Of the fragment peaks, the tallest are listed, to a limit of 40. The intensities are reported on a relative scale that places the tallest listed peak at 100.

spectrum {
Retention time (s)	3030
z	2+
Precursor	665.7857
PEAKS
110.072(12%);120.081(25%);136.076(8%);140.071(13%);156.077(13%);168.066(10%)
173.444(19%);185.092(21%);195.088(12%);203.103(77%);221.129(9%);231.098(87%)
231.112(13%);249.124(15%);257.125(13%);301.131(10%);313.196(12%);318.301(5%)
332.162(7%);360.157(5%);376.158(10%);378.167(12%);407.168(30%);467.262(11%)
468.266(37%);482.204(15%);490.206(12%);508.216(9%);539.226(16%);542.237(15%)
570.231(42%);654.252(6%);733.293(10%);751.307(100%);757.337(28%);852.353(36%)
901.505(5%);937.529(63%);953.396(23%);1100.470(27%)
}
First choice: TEFTTPDGHYY, confident
Calculated monoisotopic mass: 1329.5513 Da; Precursor error: +4.1 ppm; Explained intensity: 67%; Bond coverage: 7 of 10; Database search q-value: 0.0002; Species: Homo sapiens; Observed mass: 1329.557 Da
Fragment ions: y6 = 751.307, b2 = 231.098, a2 = 203.103, internal-PDGHY = 570.231, y7 = 852.353, internal-PDGH = 407.168, y9 = 1100.470, F immonium = 120.081, y8 = 953.396, y4 = 539.226, y3 = 482.204, internal-FT = 249.124, internal-FT-H2O = 231.112, H immonium = 110.072, internal-GH = 195.088, b3 = 378.167, y6(2+) = 376.158, internal-HY = 301.131, y6-H2O = 733.293, internal-FT-CO = 221.129, Y immonium = 136.076, y5 = 654.252, b3-H2O = 360.157

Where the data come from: Material from Homo sapiens was analysed. No protease was added before measurement. Which instrument? Orbitrap Fusion.